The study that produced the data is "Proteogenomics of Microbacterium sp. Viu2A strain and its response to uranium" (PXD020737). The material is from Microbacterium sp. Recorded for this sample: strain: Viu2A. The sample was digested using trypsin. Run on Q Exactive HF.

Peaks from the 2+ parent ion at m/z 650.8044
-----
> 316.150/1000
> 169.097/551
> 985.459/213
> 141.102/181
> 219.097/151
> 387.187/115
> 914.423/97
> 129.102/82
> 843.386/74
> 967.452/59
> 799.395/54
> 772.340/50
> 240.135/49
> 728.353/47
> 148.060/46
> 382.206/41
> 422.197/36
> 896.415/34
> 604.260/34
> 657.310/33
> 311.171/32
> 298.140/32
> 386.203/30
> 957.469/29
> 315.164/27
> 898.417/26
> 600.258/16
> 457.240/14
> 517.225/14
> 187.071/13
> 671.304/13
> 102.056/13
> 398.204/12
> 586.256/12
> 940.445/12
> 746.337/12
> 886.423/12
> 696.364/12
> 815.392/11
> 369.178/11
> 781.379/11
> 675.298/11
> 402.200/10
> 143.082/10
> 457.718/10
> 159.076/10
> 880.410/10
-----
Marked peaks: 316.15 (y3) | 169.10 (PA internal) | 985.46 (b11) | 141.10 (PA-CO internal) | 219.10 (y2) | 387.19 (y4) | 914.42 (b10) | 843.39 (b9) | 967.45 (b11-H2O) | 772.34 (b8) | 240.14 (PAA internal) | 148.06 (y1) | 382.21 (PAAAA internal) | 422.20 (b9++) | 896.42 (b10-H2O) | 604.26 (b6) | 311.17 (PAAA internal) | 298.14 (b3-NH3) | 957.47 (a11) | 315.16 (b3) | 517.23 (b5) | 187.07 (b2) | 102.06 (E immonium) | 886.42 (a10) | 815.39 (a9) | 369.18 (y4-H2O) | 402.20 (b4) | 143.08 (AA internal) | 457.72 (b10++) | 159.08 (a2)
Candidate peptides:
1) DAKSDSPAAAAPAE (almost certain)
Calculated mass: 1299.5943 Da; Precursor error: -0.0 ppm; Explained intensity: 88%; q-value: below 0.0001; Residues the ladder does not order: D1-A2, P7-A8